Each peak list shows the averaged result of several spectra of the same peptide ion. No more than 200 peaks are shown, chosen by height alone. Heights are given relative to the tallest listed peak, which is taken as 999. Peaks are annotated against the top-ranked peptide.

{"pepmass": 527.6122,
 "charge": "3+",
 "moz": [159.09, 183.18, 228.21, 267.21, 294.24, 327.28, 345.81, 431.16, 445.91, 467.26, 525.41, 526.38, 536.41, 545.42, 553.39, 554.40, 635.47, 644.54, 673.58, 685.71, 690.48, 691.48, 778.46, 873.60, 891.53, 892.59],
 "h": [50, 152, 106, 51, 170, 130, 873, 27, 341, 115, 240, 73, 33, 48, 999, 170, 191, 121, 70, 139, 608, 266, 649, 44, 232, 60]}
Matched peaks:
y2 +FK	294.24
y6	778.46
y7 +I	891.53
b2 +AR	228.21
b3 +V	327.28
b5 +PE	553.39
b6 +H	690.48
b6++	345.81
b8++ +IS	445.91
b11++ +FYS	644.54
b5-NH3	536.41
b11-H2O++	635.47
a5	525.41
b5 M+1	554.40
y7 M+1	892.59
What it could be:
1. ARVPEHISFYSFK - almost certain, 99%
Calculated mass: 1579.8147 Da; Intensity explained: 83%; Backbone bonds with an ion: 7 of 12; Residues the ladder does not order: A1-R2, P4-E5, F9-S11, F12-K13

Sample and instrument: Source species: Zea mays. Fragmentation type: HCD. The fragment scans are low resolution (about ±0.5 m/z).